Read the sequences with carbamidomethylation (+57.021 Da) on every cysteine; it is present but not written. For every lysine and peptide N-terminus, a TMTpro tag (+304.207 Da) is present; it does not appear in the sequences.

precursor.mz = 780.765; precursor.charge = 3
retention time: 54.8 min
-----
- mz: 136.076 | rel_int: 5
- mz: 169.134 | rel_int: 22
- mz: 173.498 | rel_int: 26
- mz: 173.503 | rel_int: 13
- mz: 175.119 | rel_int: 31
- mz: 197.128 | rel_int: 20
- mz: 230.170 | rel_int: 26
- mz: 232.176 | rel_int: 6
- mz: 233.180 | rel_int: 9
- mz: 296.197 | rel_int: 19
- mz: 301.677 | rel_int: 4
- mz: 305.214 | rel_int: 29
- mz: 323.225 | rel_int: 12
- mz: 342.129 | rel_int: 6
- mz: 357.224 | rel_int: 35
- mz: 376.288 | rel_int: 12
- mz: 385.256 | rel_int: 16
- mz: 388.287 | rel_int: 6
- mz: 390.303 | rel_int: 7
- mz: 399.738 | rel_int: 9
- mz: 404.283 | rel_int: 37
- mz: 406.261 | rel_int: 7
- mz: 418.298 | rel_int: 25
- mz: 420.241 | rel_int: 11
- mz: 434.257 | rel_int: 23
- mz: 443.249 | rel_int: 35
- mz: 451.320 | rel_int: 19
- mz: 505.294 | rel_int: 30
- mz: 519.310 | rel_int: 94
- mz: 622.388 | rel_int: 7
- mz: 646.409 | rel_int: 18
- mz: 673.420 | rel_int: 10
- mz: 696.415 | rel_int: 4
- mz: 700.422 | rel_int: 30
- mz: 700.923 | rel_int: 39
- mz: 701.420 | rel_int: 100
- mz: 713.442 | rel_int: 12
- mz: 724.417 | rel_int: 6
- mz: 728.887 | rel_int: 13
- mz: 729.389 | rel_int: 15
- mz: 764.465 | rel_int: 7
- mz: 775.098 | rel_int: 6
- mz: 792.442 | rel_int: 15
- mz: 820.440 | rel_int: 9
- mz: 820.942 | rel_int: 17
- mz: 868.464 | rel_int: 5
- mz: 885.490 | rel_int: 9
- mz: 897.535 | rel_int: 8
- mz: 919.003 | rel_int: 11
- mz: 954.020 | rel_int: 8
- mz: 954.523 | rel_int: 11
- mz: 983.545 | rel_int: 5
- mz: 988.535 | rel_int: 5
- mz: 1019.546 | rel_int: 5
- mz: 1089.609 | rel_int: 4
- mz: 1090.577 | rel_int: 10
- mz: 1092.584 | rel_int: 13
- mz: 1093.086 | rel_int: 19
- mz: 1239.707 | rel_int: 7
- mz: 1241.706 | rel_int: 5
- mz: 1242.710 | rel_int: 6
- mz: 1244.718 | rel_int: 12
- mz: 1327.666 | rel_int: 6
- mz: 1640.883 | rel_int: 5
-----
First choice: EAPVPVVVSSADGDTARPLR (prob. 90%)
Matched intensity: 39%
Backbone bonds with an ion: 8 of 19
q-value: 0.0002
Order taken from the database: P3-V4, P5-V6, V7-D12, G13-D14, T15-R17, P18-L19
Peaks accounted for:
-----
- mz: 136.076 | rel_int: 5 | id: none
- mz: 169.134 | rel_int: 22 | id: none
- mz: 173.498 | rel_int: 26 | id: none
- mz: 173.503 | rel_int: 13 | id: none
- mz: 175.119 | rel_int: 31 | id: y1
- mz: 197.128 | rel_int: 20 | id: none
- mz: 230.170 | rel_int: 26 | id: none
- mz: 232.176 | rel_int: 6 | id: none
- mz: 233.180 | rel_int: 9 | id: none
- mz: 296.197 | rel_int: 19 | id: int(VPV)
- mz: 301.677 | rel_int: 4 | id: none
- mz: 305.214 | rel_int: 29 | id: tag ion
- mz: 323.225 | rel_int: 12 | id: none
- mz: 342.129 | rel_int: 6 | id: none
- mz: 357.224 | rel_int: 35 | id: y6^2
- mz: 376.288 | rel_int: 12 | id: none
- mz: 385.256 | rel_int: 16 | id: y3
- mz: 388.287 | rel_int: 6 | id: none
- mz: 390.303 | rel_int: 7 | id: none
- mz: 399.738 | rel_int: 9 | id: none
- mz: 404.283 | rel_int: 37 | id: none
- mz: 406.261 | rel_int: 7 | id: a1
- mz: 418.298 | rel_int: 25 | id: none
- mz: 420.241 | rel_int: 11 | id: none
- mz: 434.257 | rel_int: 23 | id: b1
- mz: 443.249 | rel_int: 35 | id: y8^2
- mz: 451.320 | rel_int: 19 | id: none
- mz: 505.294 | rel_int: 30 | id: b2
- mz: 519.310 | rel_int: 94 | id: none
- mz: 622.388 | rel_int: 7 | id: none
- mz: 646.409 | rel_int: 18 | id: none
- mz: 673.420 | rel_int: 10 | id: a4
- mz: 696.415 | rel_int: 4 | id: y6-17
- mz: 700.422 | rel_int: 30 | id: none
- mz: 700.923 | rel_int: 39 | id: none
- mz: 701.420 | rel_int: 100 | id: b4
- mz: 713.442 | rel_int: 12 | id: y6
- mz: 724.417 | rel_int: 6 | id: none
- mz: 728.887 | rel_int: 13 | id: none
- mz: 729.389 | rel_int: 15 | id: none
- mz: 764.465 | rel_int: 7 | id: none
- mz: 775.098 | rel_int: 6 | id: p-17^3
- mz: 792.442 | rel_int: 15 | id: none
- mz: 820.440 | rel_int: 9 | id: y16^2
- mz: 820.942 | rel_int: 17 | id: none
- mz: 868.464 | rel_int: 5 | id: y8-17
- mz: 885.490 | rel_int: 9 | id: y8
- mz: 897.535 | rel_int: 8 | id: b6
- mz: 919.003 | rel_int: 11 | id: none
- mz: 954.020 | rel_int: 8 | id: y19^2
- mz: 954.523 | rel_int: 11 | id: y19^2 isotope
- mz: 983.545 | rel_int: 5 | id: none
- mz: 988.535 | rel_int: 5 | id: none
- mz: 1019.546 | rel_int: 5 | id: none
- mz: 1089.609 | rel_int: 4 | id: none
- mz: 1090.577 | rel_int: 10 | id: none
- mz: 1092.584 | rel_int: 13 | id: none
- mz: 1093.086 | rel_int: 19 | id: none
- mz: 1239.707 | rel_int: 7 | id: none
- mz: 1241.706 | rel_int: 5 | id: none
- mz: 1242.710 | rel_int: 6 | id: none
- mz: 1244.718 | rel_int: 12 | id: none
- mz: 1327.666 | rel_int: 6 | id: y13-17
- mz: 1640.883 | rel_int: 5 | id: none
-----

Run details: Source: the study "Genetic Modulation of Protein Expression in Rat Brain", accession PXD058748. The origin of the sample is Rattus norvegicus. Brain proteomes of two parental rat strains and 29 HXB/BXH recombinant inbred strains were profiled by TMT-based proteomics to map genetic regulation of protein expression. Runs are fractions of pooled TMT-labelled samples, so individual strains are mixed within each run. Experimental condition: material: whole brain. Digestion of the proteins employed trypsin. Instrument = Orbitrap Fusion; fragmentation = HCD.